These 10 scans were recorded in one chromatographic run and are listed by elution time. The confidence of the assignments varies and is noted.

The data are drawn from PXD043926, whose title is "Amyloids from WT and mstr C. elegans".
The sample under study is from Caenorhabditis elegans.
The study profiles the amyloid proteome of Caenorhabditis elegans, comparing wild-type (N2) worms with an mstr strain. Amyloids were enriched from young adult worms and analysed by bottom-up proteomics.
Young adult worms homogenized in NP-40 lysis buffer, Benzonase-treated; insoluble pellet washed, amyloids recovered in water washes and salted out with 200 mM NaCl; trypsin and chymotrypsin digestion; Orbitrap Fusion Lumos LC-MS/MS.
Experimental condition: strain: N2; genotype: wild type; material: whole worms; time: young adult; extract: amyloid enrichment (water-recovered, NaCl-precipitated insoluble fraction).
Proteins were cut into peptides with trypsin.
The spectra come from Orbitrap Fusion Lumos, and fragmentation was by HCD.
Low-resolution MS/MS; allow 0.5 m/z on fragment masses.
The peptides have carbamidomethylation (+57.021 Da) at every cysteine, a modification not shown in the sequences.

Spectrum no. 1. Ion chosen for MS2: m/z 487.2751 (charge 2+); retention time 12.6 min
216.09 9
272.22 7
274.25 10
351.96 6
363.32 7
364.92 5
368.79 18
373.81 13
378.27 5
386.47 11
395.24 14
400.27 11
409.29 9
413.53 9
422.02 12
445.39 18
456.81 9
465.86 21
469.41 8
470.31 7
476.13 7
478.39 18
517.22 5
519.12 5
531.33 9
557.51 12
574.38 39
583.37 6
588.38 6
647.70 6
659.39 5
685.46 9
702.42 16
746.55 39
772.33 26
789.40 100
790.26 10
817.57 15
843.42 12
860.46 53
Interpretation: IASQEK[+43.0058]VR
Chance of being right: 90%
Not ruled out: -
Mods: carbamylation on K6; Precursor mass error: +0.4 ppm; Organism: Caenorhabditis elegans; Precursor neutral mass: 972.536 Da; Order not fixed by the main ion series: V7-R8
Identified fragments:
216.09 9 unknown
272.22 7 b3
274.25 10 y2
351.96 6 y5++
363.32 7 unknown
364.92 5 unknown
368.79 18 unknown
373.81 13 unknown
378.27 5 unknown
386.47 11 unknown
395.24 14 y6++
400.27 11 b4
409.29 9 unknown
413.53 9 unknown
422.02 12 unknown
445.39 18 y3
456.81 9 unknown
465.86 21 unknown
469.41 8 unknown
470.31 7 unknown
476.13 7 unknown
478.39 18 precursor-H2O++
517.22 5 unknown
519.12 5 unknown
531.33 9 unknown
557.51 12 unknown
574.38 39 y4
583.37 6 unknown
588.38 6 unknown
647.70 6 unknown
659.39 5 unknown
685.46 9 unknown
702.42 16 y5
746.55 39 unknown
772.33 26 unknown
789.40 100 y6
790.26 10 y6 M+1
817.57 15 unknown
843.42 12 unknown
860.46 53 y7

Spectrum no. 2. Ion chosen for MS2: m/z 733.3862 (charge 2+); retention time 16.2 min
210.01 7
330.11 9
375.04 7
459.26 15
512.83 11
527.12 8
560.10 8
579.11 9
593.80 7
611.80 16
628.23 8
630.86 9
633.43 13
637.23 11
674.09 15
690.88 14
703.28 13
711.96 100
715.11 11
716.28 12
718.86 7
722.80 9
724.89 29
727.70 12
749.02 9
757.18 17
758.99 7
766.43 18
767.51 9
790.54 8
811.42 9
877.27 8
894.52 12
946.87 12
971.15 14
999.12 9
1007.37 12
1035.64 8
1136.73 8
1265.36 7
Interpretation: TVEELKEQK[+43.0058]YR
Chance of being right: 80%
Not ruled out: -
Precursor neutral mass: 1464.758 Da
Identified fragments:
210.01 7 unknown
330.11 9 b3
375.04 7 unknown
459.26 15 b4
512.83 11 unknown
527.12 8 unknown
560.10 8 unknown
579.11 9 unknown
593.80 7 unknown
611.80 16 unknown
628.23 8 unknown
630.86 9 unknown
633.43 13 y9++
637.23 11 y4
674.09 15 y10-H2O++
690.88 14 unknown
703.28 13 unknown
711.96 100 unknown
715.11 11 unknown
716.28 12 unknown
718.86 7 unknown
722.80 9 unknown
724.89 29 unknown
727.70 12 unknown
749.02 9 unknown
757.18 17 unknown
758.99 7 unknown
766.43 18 y5
767.51 9 y5 M+1
790.54 8 unknown
811.42 9 b7-H2O
877.27 8 unknown
894.52 12 y6
946.87 12 unknown
971.15 14 unknown
999.12 9 unknown
1007.37 12 y7
1035.64 8 unknown
1136.73 8 y8
1265.36 7 unknown

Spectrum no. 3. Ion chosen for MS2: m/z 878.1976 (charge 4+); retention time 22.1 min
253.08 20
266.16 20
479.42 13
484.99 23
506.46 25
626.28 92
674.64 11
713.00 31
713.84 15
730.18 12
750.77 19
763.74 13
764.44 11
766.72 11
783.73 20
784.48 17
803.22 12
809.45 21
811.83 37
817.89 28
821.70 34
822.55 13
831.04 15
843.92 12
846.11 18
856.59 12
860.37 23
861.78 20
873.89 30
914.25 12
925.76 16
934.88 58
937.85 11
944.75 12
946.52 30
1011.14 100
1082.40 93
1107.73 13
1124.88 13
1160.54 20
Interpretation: HKNVPAHCSPAFRDIHPGDLVTIGECRPLSK with an M+1 precursor
Chance of being right: 98%
Not ruled out: -
Mods: only the fixed ones; Organism: Caenorhabditis elegans; Precursor neutral mass: 3508.761 Da (M+1 peak); Order not fixed by the main ion series: N3-V4, P5-H7, C8-F12, R13-D14, I15-H16, P17-D19, T22-I23, G24-K31
Identified fragments:
253.08 20 unknown
266.16 20 b2
479.42 13 b4
484.99 23 unknown
506.46 25 unknown
626.28 92 unknown
674.64 11 unknown
713.00 31 b19+++
713.84 15 unknown
730.18 12 unknown
750.77 19 b20+++
763.74 13 unknown
764.44 11 unknown
766.72 11 unknown
783.73 20 unknown
784.48 17 b7
803.22 12 unknown
809.45 21 b14++
811.83 37 unknown
817.89 28 unknown
821.70 34 y15++
822.55 13 unknown
831.04 15 unknown
843.92 12 unknown
846.11 18 unknown
856.59 12 unknown
860.37 23 unknown
861.78 20 unknown
873.89 30 unknown
914.25 12 unknown
925.76 16 b16-H2O++
934.88 58 b16++
937.85 11 unknown
944.75 12 unknown
946.52 30 y8
1011.14 100 y27+++
1082.40 93 y19++
1107.73 13 unknown
1124.88 13 y30+++
1160.54 20 y10

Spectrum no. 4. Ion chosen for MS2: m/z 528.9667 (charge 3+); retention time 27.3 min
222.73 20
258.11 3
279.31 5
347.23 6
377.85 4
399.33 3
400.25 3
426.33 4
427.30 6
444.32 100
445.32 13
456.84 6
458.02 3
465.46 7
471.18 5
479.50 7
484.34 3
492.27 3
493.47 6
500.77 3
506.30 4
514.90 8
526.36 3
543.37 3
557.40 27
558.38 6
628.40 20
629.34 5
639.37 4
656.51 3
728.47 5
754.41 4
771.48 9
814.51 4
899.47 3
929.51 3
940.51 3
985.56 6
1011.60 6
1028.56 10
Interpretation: SGKVK[+43.0058]LDWALPTAR
Chance of being right: 60%
Not ruled out: SGK[+43.0058]VKLDWALPTAR, 30%
The peaks do not settle the modification site.
Organism: Caenorhabditis elegans; Precursor neutral mass: 1583.878 Da
Identified fragments (best match):
222.73 20 y4++
258.11 3 unknown
279.31 5 y5++
347.23 6 y3
377.85 4 unknown
399.33 3 unknown
400.25 3 unknown
426.33 4 y4-H2O
427.30 6 y4-NH3
444.32 100 y4
445.32 13 y4 M+1
456.84 6 unknown
458.02 3 unknown
465.46 7 y8++
471.18 5 unknown
479.50 7 b8++
484.34 3 unknown
492.27 3 unknown
493.47 6 unknown
500.77 3 unknown
506.30 4 unknown
514.90 8 b9++
526.36 3 b5-NH3
543.37 3 b5
557.40 27 y5
558.38 6 y5 M+1
628.40 20 y6
629.34 5 y6 M+1
639.37 4 b6-NH3
656.51 3 b6
728.47 5 unknown
754.41 4 b7-NH3
771.48 9 b7
814.51 4 y7
899.47 3 unknown
929.51 3 y8
940.51 3 b8-NH3
985.56 6 unknown
1011.60 6 b9-NH3
1028.56 10 b9

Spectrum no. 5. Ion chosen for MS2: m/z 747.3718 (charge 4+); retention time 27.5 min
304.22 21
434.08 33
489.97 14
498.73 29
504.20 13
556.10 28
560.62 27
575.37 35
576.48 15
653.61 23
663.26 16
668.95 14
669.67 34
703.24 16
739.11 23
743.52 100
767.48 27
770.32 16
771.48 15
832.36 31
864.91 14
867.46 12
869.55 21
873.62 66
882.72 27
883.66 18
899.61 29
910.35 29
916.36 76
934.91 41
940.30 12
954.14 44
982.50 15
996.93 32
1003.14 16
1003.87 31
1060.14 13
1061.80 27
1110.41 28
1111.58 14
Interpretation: KLEGEIQAIHADLDETLN[+0.9840]EYKAAEER
Chance of being right: 65%
Not ruled out: -
Precursor neutral mass: 2985.458 Da
Identified fragments:
304.22 21 y2
434.08 33 y7++
489.97 14 unknown
498.73 29 unknown
504.20 13 y4
556.10 28 y9++
560.62 27 b10++
575.37 35 y5
576.48 15 y5 M+1
653.61 23 b12++
663.26 16 unknown
668.95 14 unknown
669.67 34 unknown
703.24 16 y6
739.11 23 unknown
743.52 100 unknown
767.48 27 b14++
770.32 16 unknown
771.48 15 unknown
832.36 31 b15++
864.91 14 unknown
867.46 12 unknown
869.55 21 b8
873.62 66 b16-H2O++
882.72 27 b16++
883.66 18 unknown
899.61 29 unknown
910.35 29 unknown
916.36 76 unknown
934.91 41 y16++
940.30 12 unknown
954.14 44 unknown
982.50 15 b9
996.93 32 b18++
1003.14 16 y17++
1003.87 31 unknown
1060.14 13 unknown
1061.80 27 unknown
1110.41 28 y9
1111.58 14 y9 M+1

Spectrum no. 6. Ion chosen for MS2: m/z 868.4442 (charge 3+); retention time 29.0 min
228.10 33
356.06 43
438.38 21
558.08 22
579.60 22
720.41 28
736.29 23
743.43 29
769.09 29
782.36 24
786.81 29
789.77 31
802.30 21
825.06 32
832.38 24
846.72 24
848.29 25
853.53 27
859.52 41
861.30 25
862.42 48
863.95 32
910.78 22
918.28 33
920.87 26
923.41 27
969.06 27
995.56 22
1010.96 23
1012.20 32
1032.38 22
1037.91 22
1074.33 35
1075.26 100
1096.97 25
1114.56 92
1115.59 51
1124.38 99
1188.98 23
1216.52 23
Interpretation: LNQVNVVSEYKLTPESEYTFSR
Chance of being right: 30%
Not ruled out: LNQVNVVSEYKLTPQSEYTFSR with an M+1 precursor, 30%
Different peptides fit this precursor.
Precursor neutral mass: 2602.311 Da
Identified fragments (best match):
228.10 33 b2
356.06 43 b3
438.38 21 unknown
558.08 22 unknown
579.60 22 unknown
720.41 28 y12-H2O++
736.29 23 unknown
743.43 29 unknown
769.09 29 unknown
782.36 24 unknown
786.81 29 unknown
789.77 31 unknown
802.30 21 y6
825.06 32 unknown
832.38 24 unknown
846.72 24 unknown
848.29 25 unknown
853.53 27 unknown
859.52 41 unknown
861.30 25 unknown
862.42 48 precursor-H2O+++
863.95 32 unknown
910.78 22 unknown
918.28 33 unknown
920.87 26 unknown
923.41 27 unknown
969.06 27 unknown
995.56 22 unknown
1010.96 23 unknown
1012.20 32 unknown
1032.38 22 unknown
1037.91 22 unknown
1074.33 35 unknown
1075.26 100 y18++
1096.97 25 unknown
1114.56 92 unknown
1115.59 51 unknown
1124.38 99 y19++
1188.98 23 y20++
1216.52 23 y10

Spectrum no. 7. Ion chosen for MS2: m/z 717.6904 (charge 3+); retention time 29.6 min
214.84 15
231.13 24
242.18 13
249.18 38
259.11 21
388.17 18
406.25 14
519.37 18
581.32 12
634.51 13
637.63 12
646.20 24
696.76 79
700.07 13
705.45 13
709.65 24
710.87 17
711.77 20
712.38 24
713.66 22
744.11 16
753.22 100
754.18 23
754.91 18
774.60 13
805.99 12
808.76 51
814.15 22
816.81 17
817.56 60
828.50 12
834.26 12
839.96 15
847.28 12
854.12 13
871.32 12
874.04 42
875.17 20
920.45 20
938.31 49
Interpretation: QFELQLTELQ[+0.9840]SKADEQSR
Chance of being right: 55%
Not ruled out: QFELQ[+0.9840]LTELQSKADEQSR, 30%
The peaks do not settle the modification site.
Organism: Caenorhabditis elegans; Precursor neutral mass: 2150.049 Da
Identified fragments (best match):
214.84 15 unknown
231.13 24 unknown
242.18 13 unknown
249.18 38 unknown
259.11 21 b2-NH3
388.17 18 b3-NH3 or y10+++
406.25 14 unknown
519.37 18 y4
581.32 12 unknown
634.51 13 y5
637.63 12 unknown
646.20 24 b5 or y11++
696.76 79 y12++
700.07 13 unknown
705.45 13 y6
709.65 24 unknown
710.87 17 unknown
711.77 20 precursor-H2O+++
712.38 24 unknown
713.66 22 unknown
744.11 16 unknown
753.22 100 y13++
754.18 23 unknown
754.91 18 unknown
774.60 13 unknown
805.99 12 unknown
808.76 51 unknown
814.15 22 unknown
816.81 17 unknown
817.56 60 y14++
828.50 12 unknown
834.26 12 unknown
839.96 15 unknown
847.28 12 unknown
854.12 13 unknown
871.32 12 unknown
874.04 42 y15++
875.17 20 unknown
920.45 20 y8
938.31 49 y16++

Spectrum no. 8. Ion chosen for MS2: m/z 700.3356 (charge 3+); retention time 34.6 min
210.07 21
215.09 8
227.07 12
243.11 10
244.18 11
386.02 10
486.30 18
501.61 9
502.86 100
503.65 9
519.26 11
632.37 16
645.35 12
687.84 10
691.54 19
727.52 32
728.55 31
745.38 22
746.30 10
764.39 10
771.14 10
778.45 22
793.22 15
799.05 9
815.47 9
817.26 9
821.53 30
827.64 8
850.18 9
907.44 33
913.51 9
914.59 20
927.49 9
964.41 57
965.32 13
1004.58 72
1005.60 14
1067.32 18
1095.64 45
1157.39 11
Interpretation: NMDRQFN[+0.9840]GMPEYELLIK
Chance of being right: 60%
Not ruled out: N[+0.9840]MDRQFNGMPEYELLIK, 10%; NMDRQ[+0.9840]FNGMPEYELLIK, 5%
The peaks do not settle the modification site.
Precursor neutral mass: 2097.985 Da
Identified fragments (best match):
210.07 21 unknown
215.09 8 unknown
227.07 12 unknown
243.11 10 y2-NH3
244.18 11 unknown
386.02 10 unknown
486.30 18 y4
501.61 9 unknown
502.86 100 y8++
503.65 9 unknown
519.26 11 unknown
632.37 16 unknown
645.35 12 b5
687.84 10 unknown
691.54 19 unknown
727.52 32 y12++
728.55 31 unknown
745.38 22 unknown
746.30 10 unknown
764.39 10 a6
771.14 10 unknown
778.45 22 y6
793.22 15 unknown
799.05 9 unknown
815.47 9 unknown
817.26 9 unknown
821.53 30 unknown
827.64 8 unknown
850.18 9 unknown
907.44 33 y7 or b7
913.51 9 unknown
914.59 20 unknown
927.49 9 y15++
964.41 57 b8
965.32 13 b8 M+1
1004.58 72 y8
1005.60 14 y8 M+1
1067.32 18 unknown
1095.64 45 b9
1157.39 11 unknown

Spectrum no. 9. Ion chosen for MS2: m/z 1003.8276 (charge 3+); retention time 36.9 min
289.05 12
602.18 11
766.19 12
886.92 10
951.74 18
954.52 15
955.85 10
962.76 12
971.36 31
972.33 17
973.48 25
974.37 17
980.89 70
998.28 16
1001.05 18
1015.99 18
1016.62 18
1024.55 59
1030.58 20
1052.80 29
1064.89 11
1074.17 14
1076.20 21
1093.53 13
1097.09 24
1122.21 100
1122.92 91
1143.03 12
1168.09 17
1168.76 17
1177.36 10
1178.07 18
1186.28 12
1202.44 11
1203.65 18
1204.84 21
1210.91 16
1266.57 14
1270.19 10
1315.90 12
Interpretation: ADGSFCQPVSPGLFTIEPTDKTSSLTPR with an M+1 precursor
Chance of being right: 90%
Not ruled out: -
Mods: only the fixed ones; Organism: Caenorhabditis elegans; Precursor neutral mass: 3008.461 Da (M+1 peak); Order not fixed by the main ion series: A1-F5, P8-S10, P11-G12, L13-E17, P18-R28
Identified fragments:
289.05 12 unknown
602.18 11 unknown
766.19 12 b7
886.92 10 unknown
951.74 18 unknown
954.52 15 unknown
955.85 10 unknown
962.76 12 unknown
971.36 31 unknown
972.33 17 unknown
973.48 25 unknown
974.37 17 unknown
980.89 70 y18++
998.28 16 unknown
1001.05 18 unknown
1015.99 18 unknown
1016.62 18 unknown
1024.55 59 unknown
1030.58 20 unknown
1052.80 29 unknown
1064.89 11 unknown
1074.17 14 unknown
1076.20 21 unknown
1093.53 13 unknown
1097.09 24 unknown
1122.21 100 y21++
1122.92 91 unknown
1143.03 12 unknown
1168.09 17 unknown
1168.76 17 unknown
1177.36 10 y22-H2O++
1178.07 18 unknown
1186.28 12 y22++
1202.44 11 y11
1203.65 18 b12
1204.84 21 unknown
1210.91 16 unknown
1266.57 14 y23++
1270.19 10 unknown
1315.90 12 unknown

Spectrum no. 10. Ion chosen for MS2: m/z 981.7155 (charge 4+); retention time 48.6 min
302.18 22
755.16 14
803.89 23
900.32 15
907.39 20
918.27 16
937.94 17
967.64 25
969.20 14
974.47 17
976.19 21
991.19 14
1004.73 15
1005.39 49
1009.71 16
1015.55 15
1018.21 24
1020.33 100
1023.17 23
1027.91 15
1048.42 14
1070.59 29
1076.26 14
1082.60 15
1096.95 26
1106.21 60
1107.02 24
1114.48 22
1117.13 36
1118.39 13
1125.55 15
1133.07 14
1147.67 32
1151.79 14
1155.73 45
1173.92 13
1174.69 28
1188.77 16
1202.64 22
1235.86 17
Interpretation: AGVLAGHDNRVSCLGVTEDGMAVCTGSWDSFLKIWN with an M+1 precursor
Chance of being right: 90%
Not ruled out: -
Mods: only the fixed ones; Organism: Caenorhabditis elegans; Precursor neutral mass: 3922.833 Da (M+1 peak); Order not fixed by the main ion series: A1-V16, T17-G20, T25-D29, S30-N36
Identified fragments:
302.18 22 y2-NH3
755.16 14 unknown
803.89 23 b16++
900.32 15 unknown
907.39 20 y7
918.27 16 unknown
937.94 17 unknown
967.64 25 b19-H2O++
969.20 14 unknown
974.47 17 b10-NH3
976.19 21 unknown
991.19 14 unknown
1004.73 15 unknown
1005.39 49 b20++
1009.71 16 unknown
1015.55 15 unknown
1018.21 24 unknown
1020.33 100 unknown
1023.17 23 unknown
1027.91 15 unknown
1048.42 14 unknown
1070.59 29 b21++
1076.26 14 unknown
1082.60 15 unknown
1096.95 26 unknown
1106.21 60 b22++
1107.02 24 unknown
1114.48 22 unknown
1117.13 36 unknown
1118.39 13 unknown
1125.55 15 unknown
1133.07 14 unknown
1147.67 32 unknown
1151.79 14 unknown
1155.73 45 b23++
1173.92 13 unknown
1174.69 28 unknown
1188.77 16 unknown
1202.64 22 unknown
1235.86 17 b24++